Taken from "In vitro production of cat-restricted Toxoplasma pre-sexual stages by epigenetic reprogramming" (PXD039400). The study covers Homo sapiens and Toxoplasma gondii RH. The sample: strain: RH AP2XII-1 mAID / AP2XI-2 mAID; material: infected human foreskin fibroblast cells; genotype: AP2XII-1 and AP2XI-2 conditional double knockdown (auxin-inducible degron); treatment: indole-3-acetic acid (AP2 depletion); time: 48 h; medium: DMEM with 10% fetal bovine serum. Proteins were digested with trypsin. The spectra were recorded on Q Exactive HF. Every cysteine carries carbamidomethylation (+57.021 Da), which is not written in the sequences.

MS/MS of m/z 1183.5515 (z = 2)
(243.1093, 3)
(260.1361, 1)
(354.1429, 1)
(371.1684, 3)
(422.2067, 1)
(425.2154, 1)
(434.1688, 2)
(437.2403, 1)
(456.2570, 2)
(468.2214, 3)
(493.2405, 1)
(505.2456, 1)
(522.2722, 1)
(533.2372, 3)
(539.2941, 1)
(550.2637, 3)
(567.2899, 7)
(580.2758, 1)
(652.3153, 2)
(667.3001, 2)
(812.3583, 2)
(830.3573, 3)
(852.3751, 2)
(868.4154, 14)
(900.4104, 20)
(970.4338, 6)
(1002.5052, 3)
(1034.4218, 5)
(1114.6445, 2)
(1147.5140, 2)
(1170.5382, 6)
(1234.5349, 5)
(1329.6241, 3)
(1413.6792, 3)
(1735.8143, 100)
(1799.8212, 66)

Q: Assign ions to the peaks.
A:
m/z 1735.81: y17-CH4SO
m/z 1799.82: y17
m/z 900.41: y17²⁺
m/z 868.42: y17-CH4SO²⁺
m/z 567.29: b6
m/z 1170.54: y12-CH4SO
m/z 1234.53: y12
m/z 1034.42: y10
m/z 243.11: b3
m/z 550.26: b6-NH3
m/z 371.17: b4
m/z 830.36: y8
m/z 468.22: b5
m/z 812.36: y8-H2O
m/z 1147.51: y11
m/z 667.30: y7
m/z 493.24: y5
m/z 354.14: b4-NH3
m/z 580.28: y6
m/z 437.24: int PPEL
m/z 539.29: a6

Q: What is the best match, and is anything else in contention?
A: GANQPVPPELESLGM(ox)YSSSSSGR
Posterior probability: 99%

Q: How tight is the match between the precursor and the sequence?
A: The m/z should be 1183.5501 in theory, so the error is +1.2 ppm.